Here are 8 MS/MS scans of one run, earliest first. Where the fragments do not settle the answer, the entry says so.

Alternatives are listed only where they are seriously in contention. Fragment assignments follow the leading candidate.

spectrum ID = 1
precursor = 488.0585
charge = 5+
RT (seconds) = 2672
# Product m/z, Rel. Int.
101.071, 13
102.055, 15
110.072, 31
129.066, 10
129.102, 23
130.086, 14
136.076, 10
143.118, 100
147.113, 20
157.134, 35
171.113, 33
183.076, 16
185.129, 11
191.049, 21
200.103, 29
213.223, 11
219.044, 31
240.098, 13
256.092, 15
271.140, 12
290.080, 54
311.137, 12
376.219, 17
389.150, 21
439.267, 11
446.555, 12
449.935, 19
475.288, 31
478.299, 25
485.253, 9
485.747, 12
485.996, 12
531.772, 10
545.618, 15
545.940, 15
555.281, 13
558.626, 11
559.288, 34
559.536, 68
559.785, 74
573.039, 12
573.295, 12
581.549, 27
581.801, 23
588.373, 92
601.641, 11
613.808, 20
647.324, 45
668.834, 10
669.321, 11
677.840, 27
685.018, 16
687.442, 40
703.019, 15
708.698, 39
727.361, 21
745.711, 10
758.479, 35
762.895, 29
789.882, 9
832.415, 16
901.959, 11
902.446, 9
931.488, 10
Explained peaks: 647.324 -> y15+++, 708.698 -> y17+++, 157.134 -> a2, 110.072 -> immonium H, 129.102 -> y1-H2O, 147.113 -> y1, 685.018 -> y16+++, 102.055 -> immonium E, 130.086 -> y1-NH3, 101.071 -> immonium Q, 185.129 -> b2, 601.641 -> y14+++, 439.267 -> y7++, 901.959 -> y14++, 558.626 -> y13+++, 136.076 -> immonium Y
Peptide matches:
- LAQALHEMREQHDAQVRLYK, fairly confident
Elemental formula: C105H170N34O31S | Error: +2.8 ppm | Measured neutral mass: 2435.256 Da

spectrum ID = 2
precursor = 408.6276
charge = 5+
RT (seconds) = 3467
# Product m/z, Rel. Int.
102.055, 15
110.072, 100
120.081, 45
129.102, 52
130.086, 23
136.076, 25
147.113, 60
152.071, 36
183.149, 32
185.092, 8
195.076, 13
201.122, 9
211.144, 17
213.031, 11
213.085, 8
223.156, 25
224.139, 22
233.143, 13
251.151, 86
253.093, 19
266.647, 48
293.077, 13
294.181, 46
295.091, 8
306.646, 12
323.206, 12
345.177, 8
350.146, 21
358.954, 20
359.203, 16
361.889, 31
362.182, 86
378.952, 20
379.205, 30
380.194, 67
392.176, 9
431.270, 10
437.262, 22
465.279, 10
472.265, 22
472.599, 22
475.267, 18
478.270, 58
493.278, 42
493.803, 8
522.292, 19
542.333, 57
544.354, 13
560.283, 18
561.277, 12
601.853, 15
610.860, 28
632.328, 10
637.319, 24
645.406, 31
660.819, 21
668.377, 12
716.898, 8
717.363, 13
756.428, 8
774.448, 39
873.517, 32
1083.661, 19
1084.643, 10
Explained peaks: 110.072 -> immonium H, 362.182 -> b3-H2O, 251.151 -> b2, 380.194 -> b3, 147.113 -> y1, 478.270 -> y12+++, 542.333 -> y9++, 129.102 -> y1-H2O, 493.278 -> b4, 774.448 -> y6, 873.517 -> y7, 183.149 -> int. PI-CO, 361.889 -> y9+++, 645.406 -> y5, 610.860 -> y10++, 223.156 -> a2, 130.086 -> y1-NH3, 437.262 -> y7++, 350.146 -> int. PDH, 253.093 -> int. DH, 1083.661 -> y9, 560.283 -> int. PDHPI, 475.267 -> b4-H2O, 211.144 -> int. PI, 102.055 -> immonium E, 601.853 -> y10-H2O++, 233.143 -> b2-H2O, 544.354 -> y4, 668.377 -> y11++, 323.206 -> y5++, 431.270 -> y3, 465.279 -> a4, 716.898 -> y12++, 213.085 -> int. PD, 185.092 -> int. PD-CO, 493.803 -> y8++
Peptide matches:
- HLEINPDHPIVETLRQK, confident
Elemental formula: C90H147N27O27 | Error: +2.8 ppm | Measured neutral mass: 2038.102 Da

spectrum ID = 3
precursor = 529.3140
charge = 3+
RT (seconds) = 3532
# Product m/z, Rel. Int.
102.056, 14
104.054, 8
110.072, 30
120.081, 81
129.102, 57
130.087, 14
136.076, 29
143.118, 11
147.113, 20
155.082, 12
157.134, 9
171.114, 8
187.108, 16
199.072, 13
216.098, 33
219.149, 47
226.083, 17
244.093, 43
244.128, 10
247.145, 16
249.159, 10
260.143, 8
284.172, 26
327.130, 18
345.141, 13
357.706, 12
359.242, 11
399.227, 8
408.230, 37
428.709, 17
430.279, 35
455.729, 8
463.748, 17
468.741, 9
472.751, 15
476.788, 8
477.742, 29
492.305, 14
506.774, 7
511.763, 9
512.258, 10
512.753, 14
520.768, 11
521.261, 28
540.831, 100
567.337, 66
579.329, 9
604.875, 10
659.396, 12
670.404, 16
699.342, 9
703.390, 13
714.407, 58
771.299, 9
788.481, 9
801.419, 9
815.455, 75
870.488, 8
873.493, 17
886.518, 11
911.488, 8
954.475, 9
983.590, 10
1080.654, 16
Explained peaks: 540.831 -> y10++, 120.081 -> immonium F, 129.102 -> y1-H2O, 219.149 -> a2, 147.113 -> y1, 670.404 -> y12++, 247.145 -> b2, 1080.654 -> y10, 130.087 -> y1-NH3, 492.305 -> y9++, 604.875 -> y11++, 104.054 -> immonium M
Peptide matches:
- FVMKPPQVVRVGTK, fairly confident
Elemental formula: C73H124N20O17S | Error: +1.7 ppm | Measured neutral mass: 1584.920 Da

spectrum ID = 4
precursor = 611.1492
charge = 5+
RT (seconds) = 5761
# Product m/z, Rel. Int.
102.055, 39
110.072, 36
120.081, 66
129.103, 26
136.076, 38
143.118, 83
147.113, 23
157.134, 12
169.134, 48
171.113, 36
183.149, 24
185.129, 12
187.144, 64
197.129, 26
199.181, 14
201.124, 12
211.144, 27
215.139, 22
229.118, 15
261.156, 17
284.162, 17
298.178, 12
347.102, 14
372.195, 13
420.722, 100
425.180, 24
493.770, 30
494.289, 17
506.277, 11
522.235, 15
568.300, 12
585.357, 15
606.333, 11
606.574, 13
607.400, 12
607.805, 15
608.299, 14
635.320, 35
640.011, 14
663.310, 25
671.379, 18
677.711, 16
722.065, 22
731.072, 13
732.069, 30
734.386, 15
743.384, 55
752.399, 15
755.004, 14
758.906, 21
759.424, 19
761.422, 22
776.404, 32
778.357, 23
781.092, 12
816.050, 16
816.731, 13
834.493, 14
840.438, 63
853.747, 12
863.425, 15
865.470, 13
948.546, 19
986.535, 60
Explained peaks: 143.118 -> a2, 986.535 -> y9, 110.072 -> immonium H, 171.113 -> b2, 776.404 -> y7, 493.770 -> y9++, 129.103 -> y1-H2O, 663.310 -> y6, 147.113 -> y1
Peptide matches:
- GLDPARVNVPVIGGHAGKTIIPLISQCTPK, tentative
Measured neutral mass: 3050.710 Da

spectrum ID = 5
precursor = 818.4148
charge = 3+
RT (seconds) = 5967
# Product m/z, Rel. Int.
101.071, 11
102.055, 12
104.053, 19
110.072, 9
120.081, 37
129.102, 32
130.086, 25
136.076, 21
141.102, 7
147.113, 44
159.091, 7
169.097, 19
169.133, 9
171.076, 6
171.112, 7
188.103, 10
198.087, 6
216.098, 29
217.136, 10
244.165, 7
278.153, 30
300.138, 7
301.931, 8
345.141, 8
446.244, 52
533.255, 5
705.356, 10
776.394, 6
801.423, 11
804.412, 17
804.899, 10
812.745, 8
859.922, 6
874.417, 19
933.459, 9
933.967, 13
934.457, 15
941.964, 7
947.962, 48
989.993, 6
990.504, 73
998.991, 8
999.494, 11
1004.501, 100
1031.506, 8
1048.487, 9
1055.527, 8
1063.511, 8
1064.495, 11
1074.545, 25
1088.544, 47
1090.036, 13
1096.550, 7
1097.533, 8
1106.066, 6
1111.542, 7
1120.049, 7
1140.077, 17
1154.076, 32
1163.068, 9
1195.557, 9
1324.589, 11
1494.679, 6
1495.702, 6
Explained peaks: 1004.501 -> b19++, 446.244 -> y4, 947.962 -> b18++, 1088.544 -> b21++, 147.113 -> y1, 120.081 -> immonium F, 129.102 -> y1-H2O, 1154.076 -> b22++, 278.153 -> y2, 130.086 -> y1-NH3, 104.053 -> immonium M, 874.417 -> b17++, 169.097 -> int. PA, 102.055 -> immonium E, 217.136 -> a2, 1031.506 -> y20++, 812.745 -> parent-NH3+++, 300.138 -> int. PAM, 141.102 -> int. PA-CO, 1096.550 -> y21-NH3++
Peptide matches:
- LMFEELRNACRGGGVGGFLPAMK, fairly confident
Elemental formula: C107H173N31O29S3 | Error: +2.0 ppm | Measured neutral mass: 2452.223 Da
Likely interfering peptide: NTEINFQLGIEFDEVTADDRK, 3+, precursor 818.73. Ions: 216.098 -> b2, 345.141 -> b3, 705.356 -> y6, 933.459 -> y8, 1048.487 -> y9, 1195.557 -> y10

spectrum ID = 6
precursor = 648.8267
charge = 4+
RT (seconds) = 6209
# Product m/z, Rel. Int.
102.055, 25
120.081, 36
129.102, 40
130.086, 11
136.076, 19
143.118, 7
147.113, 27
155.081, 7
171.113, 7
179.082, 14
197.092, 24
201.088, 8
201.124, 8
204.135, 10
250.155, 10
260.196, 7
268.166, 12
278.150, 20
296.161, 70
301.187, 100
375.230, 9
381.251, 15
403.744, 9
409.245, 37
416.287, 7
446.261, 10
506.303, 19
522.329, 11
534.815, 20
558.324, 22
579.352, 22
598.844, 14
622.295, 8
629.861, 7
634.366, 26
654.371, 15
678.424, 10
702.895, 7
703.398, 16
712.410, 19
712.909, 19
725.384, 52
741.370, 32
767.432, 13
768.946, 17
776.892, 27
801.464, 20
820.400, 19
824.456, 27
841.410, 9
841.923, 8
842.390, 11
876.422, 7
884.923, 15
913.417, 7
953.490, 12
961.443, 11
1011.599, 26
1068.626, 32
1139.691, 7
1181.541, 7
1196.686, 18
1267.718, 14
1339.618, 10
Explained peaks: 301.187 -> y3, 725.384 -> b7, 129.102 -> y1-H2O, 120.081 -> immonium F, 741.370 -> y14++, 824.456 -> b8, 147.113 -> y1, 776.892 -> y15++, 102.055 -> immonium E, 558.324 -> y6, 820.400 -> y16++, 884.923 -> y17++, 268.166 -> int. PGL, 953.490 -> b9, 961.443 -> b18++, 130.086 -> y1-NH3, 204.135 -> y2
Peptide matches:
- KPGLEEAVESACAMRDSFLGSIPGK, fairly confident
Elemental formula: C111H182N30O37S2 | Error: +2.1 ppm | Measured neutral mass: 2591.278 Da

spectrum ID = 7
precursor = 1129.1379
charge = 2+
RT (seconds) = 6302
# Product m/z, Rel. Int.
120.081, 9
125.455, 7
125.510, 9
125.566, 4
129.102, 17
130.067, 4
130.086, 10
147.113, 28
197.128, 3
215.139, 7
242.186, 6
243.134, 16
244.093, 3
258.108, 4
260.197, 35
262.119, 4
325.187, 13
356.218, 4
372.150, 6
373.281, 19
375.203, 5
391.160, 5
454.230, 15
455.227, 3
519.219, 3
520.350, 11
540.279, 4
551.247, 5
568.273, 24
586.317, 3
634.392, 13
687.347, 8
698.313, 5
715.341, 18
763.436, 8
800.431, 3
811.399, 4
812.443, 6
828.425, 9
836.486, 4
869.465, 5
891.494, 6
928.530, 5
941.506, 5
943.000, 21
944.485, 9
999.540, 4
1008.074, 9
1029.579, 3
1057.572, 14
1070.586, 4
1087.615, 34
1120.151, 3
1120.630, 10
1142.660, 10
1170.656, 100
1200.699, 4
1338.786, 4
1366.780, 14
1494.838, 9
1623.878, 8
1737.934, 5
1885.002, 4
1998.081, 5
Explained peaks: 1170.656 -> b10, 260.197 -> y2, 1087.615 -> y9, 147.113 -> y1, 568.273 -> int. PVQEN, 943.000 -> b16++, 373.281 -> y3, 715.341 -> int. PVQENF, 129.102 -> y1-H2O, 243.134 -> b2, 454.230 -> int. PVQE, 1366.780 -> b12, 1057.572 -> b9, 325.187 -> int. PVQ, 634.392 -> y5, 520.350 -> y4, 1142.660 -> a10, 130.086 -> y1-NH3, 1120.630 -> parent-NH3++, 1008.074 -> y17++, 944.485 -> b8, 1494.838 -> b13, 120.081 -> immonium F, 1623.878 -> b14, 763.436 -> y6, 215.139 -> a2, 372.150 -> int. QEN, 891.494 -> y7, 812.443 -> b14++, 242.186 -> y2-H2O, 1998.081 -> b17, 391.160 -> int. ENF, 1737.934 -> b15, 869.465 -> b15++, 375.203 -> int. NFL, 1885.002 -> b16, 836.486 -> y14++, 356.218 -> b3, 1200.699 -> y10, 258.108 -> int. QE, 262.119 -> int. NF, 1338.786 -> a12, 999.540 -> b17++, 1070.586 -> y9-NH3, 197.128 -> int. PV, 244.093 -> int. EN, 1029.579 -> a9, 519.219 -> int. QENF
Peptide matches:
- LELTEMARLLPVQENFLLK, confident
Elemental formula: C103H173N25O29S | Error: +2.7 ppm | Measured neutral mass: 2256.261 Da

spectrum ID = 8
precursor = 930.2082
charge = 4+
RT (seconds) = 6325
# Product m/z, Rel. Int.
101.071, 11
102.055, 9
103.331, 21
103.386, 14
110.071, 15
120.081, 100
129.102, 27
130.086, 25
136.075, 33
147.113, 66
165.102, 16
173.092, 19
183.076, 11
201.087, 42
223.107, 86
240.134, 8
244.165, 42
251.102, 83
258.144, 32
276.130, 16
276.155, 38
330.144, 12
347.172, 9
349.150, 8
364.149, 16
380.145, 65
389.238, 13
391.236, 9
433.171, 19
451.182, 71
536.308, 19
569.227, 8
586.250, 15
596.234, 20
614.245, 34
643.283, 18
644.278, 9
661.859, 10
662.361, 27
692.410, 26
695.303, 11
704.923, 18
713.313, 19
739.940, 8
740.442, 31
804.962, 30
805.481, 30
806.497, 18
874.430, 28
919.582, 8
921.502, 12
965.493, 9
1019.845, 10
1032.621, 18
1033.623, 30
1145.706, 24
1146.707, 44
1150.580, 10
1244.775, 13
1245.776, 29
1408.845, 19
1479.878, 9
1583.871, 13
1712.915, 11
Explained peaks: 120.081 -> immonium F, 147.113 -> y1, 244.165 -> y2, 201.087 -> b2, 136.075 -> immonium Y, 874.430 -> y7, 129.102 -> y1-H2O, 130.086 -> y1-NH3, 173.092 -> a2, 643.283 -> b6-H2O, 110.071 -> immonium H, 330.144 -> b3-H2O, 101.071 -> immonium Q, 183.076 -> b2-H2O, 1150.580 -> y9, 1019.845 -> y26+++, 347.172 -> int. AFQ, 102.055 -> a1, 965.493 -> y25+++, 391.236 -> y3, 349.150 -> int. NAY
Peptide matches:
- EAFQNAYLELGGLGERVLGFCHYYLPEEQFPK, fairly confident
Elemental formula: C173H249N41O49S | Error: +1.7 ppm | Measured neutral mass: 3716.804 Da
Likely interfering peptide: SYEAYVLNIIRFLEK, 2+, precursor 929.51. Ions: 251.102 -> b2, 276.155 -> y2, 380.145 -> b3, 389.238 -> y3, 451.182 -> b4, 536.308 -> y4, 614.245 -> b5, 692.410 -> y5, 713.313 -> b6, 1032.621 -> y8, 1145.706 -> y9, 1244.775 -> y10

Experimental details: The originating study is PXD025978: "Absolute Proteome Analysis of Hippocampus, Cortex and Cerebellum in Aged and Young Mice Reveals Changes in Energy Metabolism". Sample species: Mus musculus. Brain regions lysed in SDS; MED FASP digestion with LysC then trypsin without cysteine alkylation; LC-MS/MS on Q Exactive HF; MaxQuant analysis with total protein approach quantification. Experimental condition: strain: C57BL/10J; extract: SDS lysate, MED FASP LysC and trypsin digest. The peptides result from digestion with trypsin. Fragment spectra were generated by HCD and measured on Q Exactive HF.